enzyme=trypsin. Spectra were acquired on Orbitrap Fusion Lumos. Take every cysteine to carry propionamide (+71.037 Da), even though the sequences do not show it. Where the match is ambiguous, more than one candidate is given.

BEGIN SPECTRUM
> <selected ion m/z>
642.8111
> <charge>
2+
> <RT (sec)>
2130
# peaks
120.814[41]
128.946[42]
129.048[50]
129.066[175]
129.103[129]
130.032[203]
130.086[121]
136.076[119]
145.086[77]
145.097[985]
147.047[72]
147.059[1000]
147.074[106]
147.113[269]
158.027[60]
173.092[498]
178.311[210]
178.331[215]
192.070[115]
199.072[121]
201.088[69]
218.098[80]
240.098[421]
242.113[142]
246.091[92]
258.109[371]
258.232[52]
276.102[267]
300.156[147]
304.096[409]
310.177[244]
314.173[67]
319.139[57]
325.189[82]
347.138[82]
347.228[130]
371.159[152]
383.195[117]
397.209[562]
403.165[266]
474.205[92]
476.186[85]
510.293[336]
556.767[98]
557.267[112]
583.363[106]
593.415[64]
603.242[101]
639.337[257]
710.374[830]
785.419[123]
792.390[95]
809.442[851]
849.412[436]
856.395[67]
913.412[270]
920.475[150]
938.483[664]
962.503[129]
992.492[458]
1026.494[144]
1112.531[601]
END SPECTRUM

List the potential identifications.
1. TACEVAEISYK [99%]

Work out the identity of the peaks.
129.103 is y1-18 | 130.086 is y1-17 | 136.076 is immonium Y | 145.097 is a2 | 147.113 is y1 | 173.092 is b2 | 201.088 is internal-AE | 218.098 is internal-AC-28 | 246.091 is internal-AC | 276.102 is internal-CE-28 | 300.156 is internal-EVA | 304.096 is internal-CE | 310.177 is y2 | 314.173 is internal-AEI | 347.138 is b3 | 397.209 is y3 | 403.165 is internal-CEV | 474.205 is internal-ACEV | 476.186 is b4 | 510.293 is y4 | 556.767 is y9^2+ | 557.267 is y9^2+ isotope | 639.337 is y5 | 710.374 is y6 | 809.442 is y7 | 920.475 is y8-18 | 938.483 is y8 | 1112.531 is y9

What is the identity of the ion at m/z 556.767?
The signal at m/z 556.767 corresponds to y9^2+, namely the last 9 residues (CEVAEISYK), charge 2+.

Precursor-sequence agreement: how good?
Taking 642.8107 as the calculated m/z, the error equals +0.7 ppm.